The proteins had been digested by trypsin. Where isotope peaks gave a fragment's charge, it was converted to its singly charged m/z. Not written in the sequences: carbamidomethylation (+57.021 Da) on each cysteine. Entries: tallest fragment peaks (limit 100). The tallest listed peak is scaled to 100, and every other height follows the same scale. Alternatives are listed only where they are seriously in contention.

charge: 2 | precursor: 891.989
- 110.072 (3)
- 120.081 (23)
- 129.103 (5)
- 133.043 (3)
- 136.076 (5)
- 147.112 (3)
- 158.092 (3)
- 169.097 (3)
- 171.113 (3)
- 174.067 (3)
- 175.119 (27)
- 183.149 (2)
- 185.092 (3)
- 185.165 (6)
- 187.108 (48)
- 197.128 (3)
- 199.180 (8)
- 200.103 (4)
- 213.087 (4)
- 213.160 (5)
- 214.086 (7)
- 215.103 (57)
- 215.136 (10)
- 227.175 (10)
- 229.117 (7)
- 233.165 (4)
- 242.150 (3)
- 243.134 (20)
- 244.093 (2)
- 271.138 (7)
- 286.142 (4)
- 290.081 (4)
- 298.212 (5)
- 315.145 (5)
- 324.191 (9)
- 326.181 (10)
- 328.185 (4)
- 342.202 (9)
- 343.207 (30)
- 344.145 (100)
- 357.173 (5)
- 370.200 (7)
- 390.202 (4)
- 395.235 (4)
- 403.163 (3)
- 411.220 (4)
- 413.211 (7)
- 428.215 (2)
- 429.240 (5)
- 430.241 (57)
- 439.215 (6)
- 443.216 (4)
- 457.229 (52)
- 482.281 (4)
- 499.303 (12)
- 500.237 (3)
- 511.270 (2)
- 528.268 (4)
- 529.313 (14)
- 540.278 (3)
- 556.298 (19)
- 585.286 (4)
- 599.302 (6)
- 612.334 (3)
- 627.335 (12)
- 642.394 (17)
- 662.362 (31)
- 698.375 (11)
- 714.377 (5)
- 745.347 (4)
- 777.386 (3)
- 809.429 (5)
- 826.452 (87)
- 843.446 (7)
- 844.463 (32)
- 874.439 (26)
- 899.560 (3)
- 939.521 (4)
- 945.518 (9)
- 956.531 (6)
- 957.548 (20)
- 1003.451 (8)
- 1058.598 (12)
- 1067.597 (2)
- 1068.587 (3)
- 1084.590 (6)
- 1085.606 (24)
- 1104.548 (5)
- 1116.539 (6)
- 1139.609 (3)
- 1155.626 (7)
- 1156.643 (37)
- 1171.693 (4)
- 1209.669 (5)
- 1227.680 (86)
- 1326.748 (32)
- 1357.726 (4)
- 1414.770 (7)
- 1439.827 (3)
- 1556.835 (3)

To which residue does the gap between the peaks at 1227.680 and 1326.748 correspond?
The spacing of 99.068 matches valine (V), whose residue mass is 99.068.

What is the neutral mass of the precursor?
The value is 1781.963 Da, the product of (m/z − 1.00728) and 2.

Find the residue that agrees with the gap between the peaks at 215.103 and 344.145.
The two peaks differ by 129.042; this matches glutamate (E), residue mass 129.043.

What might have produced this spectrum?
DVELVAAQLW[+15.9949]LVSPAR
Reliability: 0.90

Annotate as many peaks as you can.
344.15: b3+ | 826.45: y7-H2O+ | 1227.68: y11+ | 430.24: y4+ | 215.10: b2+ | 457.23: b4+ | 187.11: a2+ | 1156.64: y10+ | 844.46: y7+ | 1326.75: y12+ | 343.21: y3+ | 175.12: y1+ | 1085.61: y9+ | 243.13: internal EL | 957.55: y8+ | 556.30: b5+ | 642.39: y6+ | 529.31: y5+ | 627.34: b6+ | 698.38: b7+ | 326.18: y3-NH3+ | 342.20: internal VEL | 324.19: internal VEL-H2O | 271.14: internal AAQ | 413.21: y4-NH3+ | 229.12: internal VE | 439.22: b4-H2O+ | 185.17: internal LV-CO | 1209.67: y11-H2O+ | 213.16: internal LV | 200.10: internal AQ | 939.52: b9+ | 185.09: internal SP | 242.15: internal QL | 1068.59: y9-NH3+ | 169.10: internal PA | 1439.83: y13+ | 158.09: y1-NH3+ | 171.11: internal VA | 1139.61: y10-NH3+ | 1067.60: y9-H2O+

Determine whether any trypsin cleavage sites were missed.
No.

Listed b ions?
b2, b3, b4, b5, b6, b7 and b9.

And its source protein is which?
Aspartate--tRNA ligase, cytoplasmic (LOC118279989, A0A9R0E3J0, Spodoptera frugiperda), residues 167 to 182; the same sequence is also encoded elsewhere (other genes: 2).

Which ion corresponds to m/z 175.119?
That's y1+ at m/z 175.119, in other words the last residue (R), charge 1+.